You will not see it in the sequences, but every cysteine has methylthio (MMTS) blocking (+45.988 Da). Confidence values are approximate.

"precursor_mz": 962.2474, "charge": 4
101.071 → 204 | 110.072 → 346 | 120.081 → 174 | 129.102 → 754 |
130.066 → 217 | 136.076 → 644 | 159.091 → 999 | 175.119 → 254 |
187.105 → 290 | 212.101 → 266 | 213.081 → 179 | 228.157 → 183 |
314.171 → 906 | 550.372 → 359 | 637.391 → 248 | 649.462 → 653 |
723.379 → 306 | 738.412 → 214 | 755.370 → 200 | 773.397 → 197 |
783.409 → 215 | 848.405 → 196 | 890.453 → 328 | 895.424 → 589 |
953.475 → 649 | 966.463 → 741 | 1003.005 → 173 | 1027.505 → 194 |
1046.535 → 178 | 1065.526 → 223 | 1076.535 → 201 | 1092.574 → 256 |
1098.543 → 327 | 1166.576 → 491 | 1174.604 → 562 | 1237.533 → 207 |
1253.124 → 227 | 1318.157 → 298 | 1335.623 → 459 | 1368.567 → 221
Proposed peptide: DAVKPNLMQTLEGTPVFVHAGPFANIAHGNSSVLADK
Confidence: 90%
Elemental formula: C171H269N47O52S
Bond coverage: 9 of 36
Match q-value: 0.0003
Precursor neutral mass: 3844.960 Da
Order not fixed by the main ion series: D1-L7, M8-T10, L11-T14, P15-V16, H19-N25, I26-A27, G29-K37
Ion assignments: y1-H2O (129.10); y19^2 (953.48); y23^2 (1174.60); imm. H (110.07); y9 (890.45); b10 (1098.54); b25^2 (1318.16); y23^3 (783.41); b7 (738.41); imm. Q (101.07); y21^2 (1076.54); y10 (1027.51); imm. F (120.08); y20^2 (1003.01)

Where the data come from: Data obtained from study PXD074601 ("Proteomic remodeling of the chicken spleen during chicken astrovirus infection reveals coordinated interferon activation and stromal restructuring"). Species sampled: Gallus gallus. Recorded for this sample: strain: specific-pathogen-free White Leghorn; material: spleen; time: 4 days post-infection. Digestion: trypsin. Acquired on Q Exactive.